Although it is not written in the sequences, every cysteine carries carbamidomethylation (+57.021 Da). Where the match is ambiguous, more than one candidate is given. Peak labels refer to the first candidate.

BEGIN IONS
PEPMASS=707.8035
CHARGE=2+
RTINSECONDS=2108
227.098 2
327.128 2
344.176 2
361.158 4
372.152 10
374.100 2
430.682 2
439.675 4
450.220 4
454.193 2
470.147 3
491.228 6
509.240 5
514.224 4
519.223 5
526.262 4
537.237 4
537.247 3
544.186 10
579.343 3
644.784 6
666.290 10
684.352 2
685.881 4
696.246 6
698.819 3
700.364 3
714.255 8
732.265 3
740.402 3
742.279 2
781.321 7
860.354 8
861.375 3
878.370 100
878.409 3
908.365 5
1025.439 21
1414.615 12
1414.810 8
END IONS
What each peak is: 450.220: y4, 537.247: y5, 666.290: y6, 781.321: y7, 1025.439: y9, 227.098: b2, 537.237: b4, 878.370: b7, 430.682: y8-H2O++, 372.152: b3-H2O, 519.223: b4-H2O, 860.354: b7-H2O, 509.240: a4, 544.186: int PDESD
Matches: {"EPYFPDESDSTK": "secure, 99%"}
Calculated mass: 1413.5936 Da; Precursor neutral mass: 1413.592 Da

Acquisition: Proteolysis was carried out with trypsin. Acquisition instrument: timsTOF Pro.